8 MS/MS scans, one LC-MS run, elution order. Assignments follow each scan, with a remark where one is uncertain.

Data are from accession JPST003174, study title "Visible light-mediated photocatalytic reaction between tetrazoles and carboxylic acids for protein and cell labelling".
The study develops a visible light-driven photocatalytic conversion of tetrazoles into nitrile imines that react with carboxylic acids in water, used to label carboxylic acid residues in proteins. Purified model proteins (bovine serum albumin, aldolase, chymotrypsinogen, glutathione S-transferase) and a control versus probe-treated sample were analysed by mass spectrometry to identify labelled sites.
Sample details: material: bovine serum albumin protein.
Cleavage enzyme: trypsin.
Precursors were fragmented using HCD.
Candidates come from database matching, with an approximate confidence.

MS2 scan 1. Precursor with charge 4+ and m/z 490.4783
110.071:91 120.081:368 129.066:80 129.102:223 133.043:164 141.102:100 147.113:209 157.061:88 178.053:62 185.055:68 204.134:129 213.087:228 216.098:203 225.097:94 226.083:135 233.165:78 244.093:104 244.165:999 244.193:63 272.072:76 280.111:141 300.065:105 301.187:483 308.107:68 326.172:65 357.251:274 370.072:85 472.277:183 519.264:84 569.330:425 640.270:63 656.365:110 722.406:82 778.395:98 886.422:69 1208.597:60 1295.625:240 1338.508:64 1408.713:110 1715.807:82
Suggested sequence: NEC[+57.0215]FLSH[+57.0215]KDDSPDLPK
Est. probability: 40%
Runners-up: NEC[+57.0215]FLSHK[+57.0215]DDSPDLPK [30%]
The fragments leave the site open.
Peak annotations (first sequence):
m/z 110.07: imm. H
m/z 120.08: imm. F
m/z 129.10: y1-H2O
m/z 133.04: imm. C(cam)
m/z 147.11: y1
m/z 213.09: int(PD)
m/z 216.10: a2
m/z 226.08: b2-H2O
m/z 244.09: b2
m/z 244.17: y2
m/z 280.11: int(C[+57.0215]F-CO)
m/z 308.11: int(C[+57.0215]F)
m/z 326.17: int(PDL)
m/z 357.25: y3
m/z 472.28: y4
m/z 519.26: y13 3+
m/z 569.33: y5
m/z 656.37: y6
m/z 778.40: y13 2+
m/z 886.42: y8
m/z 1208.60: y10
m/z 1295.63: y11
m/z 1408.71: y12
m/z 1715.81: y14

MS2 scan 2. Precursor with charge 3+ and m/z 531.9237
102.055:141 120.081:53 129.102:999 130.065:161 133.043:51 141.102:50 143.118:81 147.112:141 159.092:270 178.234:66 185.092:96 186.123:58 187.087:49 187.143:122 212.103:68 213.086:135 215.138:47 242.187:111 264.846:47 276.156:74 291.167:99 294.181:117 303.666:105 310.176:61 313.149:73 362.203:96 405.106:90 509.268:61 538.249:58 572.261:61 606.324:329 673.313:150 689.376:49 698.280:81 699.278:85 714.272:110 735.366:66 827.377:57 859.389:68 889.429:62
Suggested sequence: K[+57.0215]AADETWEPFASGK
Est. probability: 25%
Runners-up: [+57.0215]-KAADETWEPFASGK [20%]; KAADE[+57.0215]TWEPFASGK [15%]; KAAD[+57.0215]ETWEPFASGK [10%]
The fragments leave the site open.
Peak annotations (first sequence):
m/z 102.06: imm. E
m/z 120.08: b2-H2O 2+
m/z 129.10: y1-H2O
m/z 147.11: y1
m/z 159.09: imm. W
m/z 186.12: y2-H2O
m/z 291.17: y3
m/z 303.67: y6 2+
m/z 362.20: y4
m/z 509.27: y5
m/z 572.26: b5
m/z 606.32: y6
m/z 673.31: b6
m/z 735.37: y7
m/z 859.39: b7

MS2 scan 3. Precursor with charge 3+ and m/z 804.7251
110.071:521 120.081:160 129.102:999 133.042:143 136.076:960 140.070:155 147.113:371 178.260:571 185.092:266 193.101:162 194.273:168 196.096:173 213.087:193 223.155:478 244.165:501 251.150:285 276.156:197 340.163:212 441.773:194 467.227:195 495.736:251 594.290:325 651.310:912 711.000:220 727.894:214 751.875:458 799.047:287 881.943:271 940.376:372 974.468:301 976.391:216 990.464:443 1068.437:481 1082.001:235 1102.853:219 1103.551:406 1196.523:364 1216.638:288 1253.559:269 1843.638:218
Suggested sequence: HLVDE[+57.0215]PQNLIKQNC[+57.0215]DQFEK
Est. probability: 65%
Runners-up: HLVD[+57.0215]EPQNLIKQNC[+57.0215]DQFEK [5%]
The fragments leave the site open.
Peak annotations (first sequence):
m/z 110.07: imm. H
m/z 120.08: imm. F
m/z 129.10: y1-H2O
m/z 133.04: imm. C(cam)
m/z 147.11: y1
m/z 223.16: a2
m/z 251.15: b2
m/z 276.16: y2
m/z 340.16: int(PQN)
m/z 495.74: b8 2+
m/z 651.31: b5
m/z 727.89: b12-H2O 2+
m/z 799.05: parent-NH3 3+
m/z 940.38: y7
m/z 974.47: y15 2+
m/z 990.46: b8
m/z 1068.44: y8
m/z 1103.55: b9
m/z 1196.52: y9
m/z 1216.64: b10

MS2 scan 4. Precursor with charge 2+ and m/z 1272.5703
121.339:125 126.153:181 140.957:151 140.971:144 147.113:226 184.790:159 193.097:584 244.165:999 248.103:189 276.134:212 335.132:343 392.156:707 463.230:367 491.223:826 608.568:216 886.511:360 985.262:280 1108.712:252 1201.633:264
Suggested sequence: [+57.0215]-YNGVFQEC[+57.0215]C[+57.0215]QAEDKGAC[+57.0215]LLPK
Est. probability: 40%
Runners-up: none in contention
Peak annotations:
m/z 147.11: y1
m/z 193.10: a1
m/z 244.17: y2
m/z 276.13: int(FQ)
m/z 335.13: b2
m/z 392.16: b3
m/z 463.23: a4
m/z 491.22: b4
m/z 886.51: y8
m/z 1201.63: y11

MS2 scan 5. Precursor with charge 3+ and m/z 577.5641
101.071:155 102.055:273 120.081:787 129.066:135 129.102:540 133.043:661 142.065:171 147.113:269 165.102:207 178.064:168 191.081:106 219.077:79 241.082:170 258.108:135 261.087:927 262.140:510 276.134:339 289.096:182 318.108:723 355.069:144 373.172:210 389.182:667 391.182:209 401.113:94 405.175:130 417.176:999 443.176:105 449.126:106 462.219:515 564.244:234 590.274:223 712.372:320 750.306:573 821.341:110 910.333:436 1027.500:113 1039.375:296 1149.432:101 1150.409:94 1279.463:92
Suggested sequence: YN[-17.0265]GVFQEC[+57.0215]C[+57.0215]QAEDK
Est. probability: 75%
Runners-up: none in contention
Peak annotations:
m/z 101.07: imm. Q
m/z 102.06: imm. E
m/z 120.08: imm. F
m/z 129.10: y1-H2O
m/z 133.04: imm. C(cam)
m/z 147.11: y1
m/z 258.11: int(QE)
m/z 261.09: b2
m/z 262.14: y2
m/z 276.13: int(FQ)
m/z 289.10: int(C[+57.0215]Q)
m/z 318.11: b3
m/z 373.17: y3-H2O
m/z 389.18: a4
m/z 391.18: y3
m/z 405.18: int(FQE)
m/z 417.18: b4
m/z 449.13: int(C[+57.0215]C[+57.0215]Q)
m/z 462.22: y4
m/z 564.24: b5
m/z 590.27: y5
m/z 750.31: y6
m/z 821.34: b7
m/z 910.33: y7
m/z 1039.38: y8
m/z 1149.43: y9-H2O
m/z 1150.41: y9-NH3

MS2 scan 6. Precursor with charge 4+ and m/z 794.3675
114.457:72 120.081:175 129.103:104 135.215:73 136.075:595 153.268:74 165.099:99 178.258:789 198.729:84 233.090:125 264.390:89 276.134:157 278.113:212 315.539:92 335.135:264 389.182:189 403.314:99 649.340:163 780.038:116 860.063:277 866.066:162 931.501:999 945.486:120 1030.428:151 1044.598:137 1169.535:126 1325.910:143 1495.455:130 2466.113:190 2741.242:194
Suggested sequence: YNGVFQEC[+57.0215]C[+57.0215]QAEDKGAC[+57.0215]LLPK[+57.0215]IETMR
Est. probability: 35%
Runners-up: none in contention
Peak annotations:
m/z 120.08: imm. F
m/z 136.08: imm. Y
m/z 276.13: int(FQ)
m/z 278.11: b2
m/z 335.14: b3
m/z 649.34: y5
m/z 931.50: y7
m/z 1044.60: y8
m/z 2466.11: y20
m/z 2741.24: y22

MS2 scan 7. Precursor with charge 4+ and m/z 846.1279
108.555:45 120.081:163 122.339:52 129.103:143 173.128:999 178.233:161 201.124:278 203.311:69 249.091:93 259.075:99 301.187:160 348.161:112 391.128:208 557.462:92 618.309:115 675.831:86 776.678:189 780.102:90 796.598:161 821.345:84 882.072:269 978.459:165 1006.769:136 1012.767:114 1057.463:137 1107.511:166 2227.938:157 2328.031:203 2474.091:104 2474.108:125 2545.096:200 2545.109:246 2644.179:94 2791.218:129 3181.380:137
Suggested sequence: TVM[+15.9949]ENFVAFVDK[+57.0215]C[+57.0215]C[+57.0215]AADDKEAC[+57.0215]FAVEGPK
Est. probability: 15%
Runners-up: TVM[+15.9949]ENFVAFVDKC[+57.0215]C[+57.0215]AAD[+57.0215]DKEAC[+57.0215]FAVEGPK [5%]; TVM[+15.9949]ENFVAFVD[+57.0215]KC[+57.0215]C[+57.0215]AADDKEAC[+57.0215]FAVEGPK [5%]
The fragments leave the site open.
Peak annotations (first sequence):
m/z 120.08: imm. F
m/z 129.10: y1-H2O
m/z 173.13: a2
m/z 201.12: b2
m/z 301.19: y3
m/z 348.16: b3
m/z 391.13: int(M[+15.9949]EN)
m/z 618.31: y11 2+
m/z 675.83: y12 2+
m/z 882.07: y23 3+
m/z 978.46: y9
m/z 1107.51: y10
m/z 2227.94: y19
m/z 2474.09: y21
m/z 2545.11: y22
m/z 2644.18: y23
m/z 2791.22: y24
m/z 3181.38: y27

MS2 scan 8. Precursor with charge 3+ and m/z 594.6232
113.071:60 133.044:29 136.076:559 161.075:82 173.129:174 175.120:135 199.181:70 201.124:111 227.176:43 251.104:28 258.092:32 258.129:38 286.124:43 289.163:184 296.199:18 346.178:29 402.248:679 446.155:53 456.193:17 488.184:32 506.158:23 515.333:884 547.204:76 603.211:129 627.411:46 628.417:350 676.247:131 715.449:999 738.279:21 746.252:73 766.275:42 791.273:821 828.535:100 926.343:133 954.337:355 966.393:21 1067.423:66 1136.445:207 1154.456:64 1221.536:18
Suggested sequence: [+57.0215]-MPC[+57.0215]TEDYLSLILNR
Est. probability: 75%
Runners-up: none in contention
Peak annotations:
m/z 133.04: imm. C(cam)
m/z 136.08: imm. Y
m/z 161.08: a1
m/z 173.13: int(LS-CO)
m/z 175.12: y1
m/z 199.18: int(LI-CO)
m/z 201.12: int(LS)
m/z 227.18: int(LI)
m/z 258.09: int(PC[+57.0215])
m/z 258.13: a2
m/z 286.12: b2
m/z 289.16: y2
m/z 402.25: y3
m/z 446.16: b3
m/z 488.18: int(PC[+57.0215]TE)
m/z 506.16: int(C[+57.0215]TED)
m/z 515.33: y4
m/z 547.20: b4
m/z 603.21: int(PC[+57.0215]TED)
m/z 628.42: y5
m/z 676.25: b5
m/z 715.45: y6
m/z 766.28: int(PC[+57.0215]TEDY)
m/z 791.27: b6
m/z 828.54: y7
m/z 926.34: a7
m/z 954.34: b7
m/z 1067.42: b8
m/z 1136.45: b9-H2O
m/z 1154.46: b9